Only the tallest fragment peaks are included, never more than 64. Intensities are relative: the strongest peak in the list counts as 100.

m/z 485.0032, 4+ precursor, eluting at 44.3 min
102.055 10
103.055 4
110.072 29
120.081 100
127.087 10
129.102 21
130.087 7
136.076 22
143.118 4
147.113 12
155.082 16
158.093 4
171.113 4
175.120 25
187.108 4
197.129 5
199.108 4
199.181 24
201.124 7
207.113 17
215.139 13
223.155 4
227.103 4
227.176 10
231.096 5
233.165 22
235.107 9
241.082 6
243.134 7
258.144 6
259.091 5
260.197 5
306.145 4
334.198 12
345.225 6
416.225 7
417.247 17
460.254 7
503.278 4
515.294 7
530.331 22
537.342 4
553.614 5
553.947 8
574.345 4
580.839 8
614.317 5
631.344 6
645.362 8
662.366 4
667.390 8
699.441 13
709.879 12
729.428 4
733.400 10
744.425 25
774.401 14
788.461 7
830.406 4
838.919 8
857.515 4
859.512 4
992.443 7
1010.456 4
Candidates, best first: {"FLEEEELRSHHILER": 0.99}
Chemical formula: C85H133N25O27 | Bonds covered: 9 of 14 | Species: Homo sapiens | Neutral mass: 1935.984 Da | Stretches of unproven order: F1-L2, L7-H10, L13-E14
Identified fragments: 175.120 is y1 +R, 417.247 is y3 +LE, 530.331 is y4 +I, 667.390 is y5 +H, 334.198 is y5++, 580.839 is y9++, 645.362 is y10++ +E, 709.879 is y11++ +E, 774.401 is y12++ +E, 838.919 is y13++ +E, 158.093 is y1-NH3, 515.294 is y8-H2O++, 830.406 is y13-NH3++, 233.165 is a2, 199.181 is internal-IL-CO, 215.139 is internal-LE-CO, 227.176 is internal-IL, 241.082 is internal-EE-H2O, 243.134 is internal-LE, 259.091 is internal-EE, 102.055 is Imm-E, 110.072 is Imm-H, 120.081 is Imm-F

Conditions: The sample was prepared from Homo sapiens. The study identifies the protein content of purified human centrosomes. Two independently prepared centrosome fractions were analysed by nanoLC-MS/MS and their protein contents compared. The sample: material: purified centrosomes; extract: centrosome fraction; method: nanoLC-MS/MS, Q Exactive. The peptides come from proteins digested with trypsin. The technique used to fragment the peptides was HCD.